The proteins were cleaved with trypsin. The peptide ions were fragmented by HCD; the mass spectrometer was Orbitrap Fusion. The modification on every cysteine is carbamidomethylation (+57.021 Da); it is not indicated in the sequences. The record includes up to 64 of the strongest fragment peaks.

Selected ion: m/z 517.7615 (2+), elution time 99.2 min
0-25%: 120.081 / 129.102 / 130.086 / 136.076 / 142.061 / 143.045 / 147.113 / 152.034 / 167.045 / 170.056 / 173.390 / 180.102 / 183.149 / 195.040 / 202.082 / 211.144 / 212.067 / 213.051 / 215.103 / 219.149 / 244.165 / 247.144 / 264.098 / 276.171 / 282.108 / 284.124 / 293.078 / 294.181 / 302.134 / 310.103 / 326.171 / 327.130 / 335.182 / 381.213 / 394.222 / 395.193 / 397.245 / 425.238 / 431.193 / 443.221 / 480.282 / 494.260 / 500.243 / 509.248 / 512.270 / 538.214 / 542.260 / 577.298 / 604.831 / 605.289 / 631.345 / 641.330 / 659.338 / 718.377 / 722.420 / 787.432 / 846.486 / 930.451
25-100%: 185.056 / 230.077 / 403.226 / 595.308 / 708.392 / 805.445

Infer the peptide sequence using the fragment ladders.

The precursor ion (m/z 517.7615, charge 2+) has a neutral mass of 1033.508 Da.

Reading from the C-terminal end, the y series starts at water plus a proton (19.018):
y1 147.113: +128.095 = K
y2 294.181: +147.068 = F
y3 381.213: +87.032 = S
y4 480.282: +99.069 = V
y5 595.308: +115.026 = D
y6 708.392: +113.084 = L/I
y7 805.445: +97.053 = P
Gap between the last y ion and the whole peptide (MH+): 229.07 = a gap consistent with D + N

The b ladder begins at 1.007 (a proton) and is read from the N-terminus:
b2 230.077: +229.070 = a gap consistent with D + N
b3 327.130: +97.053 = P

Sequence with mass gaps: [229.070 Da]PLDVSFK. Leu and Ile weigh the same, so both are written L.

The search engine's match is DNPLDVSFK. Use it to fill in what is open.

DN weighs 229.070, for the gap of 229.070.
The peptide's calculated mass is 1033.508 Da.

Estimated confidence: high, 99%
Peak assignments:
y7++: 403.226
y7: 805.445
y5: 595.308
y6: 708.392
b2: 230.077
internal-PL-CO: 183.149
y3: 381.213
b2-NH3: 213.051
y4: 480.282
internal-PLD: 326.171
a2: 202.082
b2-H2O: 212.067
y1: 147.113
b3-NH3: 310.103
y2: 294.181
y1-H2O: 129.102
internal-PL: 211.144
immonium F: 120.081
internal-PLDVS: 512.270
precursor-NH3++: 509.248
y1-NH3: 130.086
internal-PLDV: 425.238
b3: 327.130
b5-NH3: 538.214
internal-PLDVSF: 659.338
y7-H2O++: 394.222
internal-DVS-H2O: 284.124
internal-DVS: 302.134
y7-H2O: 787.432
y2-H2O: 276.171
y5-H2O: 577.298
internal-DV: 215.103